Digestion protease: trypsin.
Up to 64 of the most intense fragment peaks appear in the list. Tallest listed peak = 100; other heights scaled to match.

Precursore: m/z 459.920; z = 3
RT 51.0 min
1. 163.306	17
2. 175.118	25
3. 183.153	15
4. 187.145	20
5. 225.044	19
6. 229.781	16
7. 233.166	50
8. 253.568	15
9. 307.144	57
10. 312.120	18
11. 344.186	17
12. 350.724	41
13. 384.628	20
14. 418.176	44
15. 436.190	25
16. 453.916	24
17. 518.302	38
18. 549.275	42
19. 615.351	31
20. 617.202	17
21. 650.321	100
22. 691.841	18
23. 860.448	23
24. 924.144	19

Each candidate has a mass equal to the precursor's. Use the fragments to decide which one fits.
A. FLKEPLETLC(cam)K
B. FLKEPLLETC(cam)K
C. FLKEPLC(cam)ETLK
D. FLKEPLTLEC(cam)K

The answer is FLKEPLTLEC(cam)K, option D. Matches among the b and y ions: 5 for A, 5 for B, 4 for C and 7 for D.

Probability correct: 0.99
Explained peaks: 650.321 y5, 307.144 y2, 233.166 a2, 418.176 y3-H2O, 549.275 y4, 518.302 b4, 615.351 b5, 436.190 y3, 453.916 p-H2O(3+), 860.448 y7, 344.186 int TLE